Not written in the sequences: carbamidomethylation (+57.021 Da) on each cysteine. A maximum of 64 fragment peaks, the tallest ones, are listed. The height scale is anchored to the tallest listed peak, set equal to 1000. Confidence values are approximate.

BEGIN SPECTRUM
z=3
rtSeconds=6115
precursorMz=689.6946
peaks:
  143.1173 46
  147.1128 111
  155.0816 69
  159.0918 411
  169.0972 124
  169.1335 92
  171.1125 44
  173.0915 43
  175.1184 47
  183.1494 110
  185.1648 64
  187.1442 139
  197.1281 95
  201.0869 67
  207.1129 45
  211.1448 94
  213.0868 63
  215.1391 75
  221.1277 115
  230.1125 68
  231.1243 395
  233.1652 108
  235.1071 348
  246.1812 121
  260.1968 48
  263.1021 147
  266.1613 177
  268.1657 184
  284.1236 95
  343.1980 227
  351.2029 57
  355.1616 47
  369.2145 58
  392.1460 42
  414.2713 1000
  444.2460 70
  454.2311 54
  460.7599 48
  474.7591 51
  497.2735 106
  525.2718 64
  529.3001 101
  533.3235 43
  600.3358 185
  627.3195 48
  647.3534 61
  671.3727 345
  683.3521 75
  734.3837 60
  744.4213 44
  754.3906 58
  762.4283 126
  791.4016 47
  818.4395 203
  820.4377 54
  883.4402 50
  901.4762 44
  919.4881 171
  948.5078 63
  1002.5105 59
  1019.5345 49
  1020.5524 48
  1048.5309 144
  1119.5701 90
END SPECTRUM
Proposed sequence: KHPGLTQWAETFAADPAVK
Posterior probability: 99%
Mods: none; Theoretical neutral mass: 2066.0585 Da; Mass error: +1.7 ppm; Cleavages seen: 13 of 18; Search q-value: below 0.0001; Neutral mass: 2066.062 Da; Stretches of unproven order: K1-H2, P3-L5, T6-Q7, P16-A17
Identified fragments:
internal GL-CO 143.1173
y1 147.1128
internal PG 155.0816
imm. W 159.0918
internal PA 169.0972
internal GL 171.1125
internal AE-CO 173.0915
internal LT-CO 187.1442
internal LT-H2O 197.1281
internal AE 201.0869
internal DP 213.0868
internal LT 215.1391
internal TQ 230.1125
y2 246.1812
b2 266.1613
internal PGL 268.1657
internal ADP 284.1236
internal LTQ 343.1980
internal AADP 355.1616
internal PGLT 369.2145
y4 414.2713
b8++ 474.7591
internal PGLTQ 497.2735
y5 529.3001
b5 533.3235
y6 600.3358
y7 671.3727
internal PGLTQW 683.3521
b7-H2O 744.4213
b7 762.4283
y8 818.4395
y9 919.4881
b8 948.5078
b9-NH3 1002.5105
b9 1019.5345
y10 1048.5309
y11 1119.5701

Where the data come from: Sample organism: Glycine max. Sample conditions: material: leaf; setting: growth chamber, vermiculite; time: 28 days after planting. The sample was digested using trypsin. Instrument of acquisition: Q Exactive HF.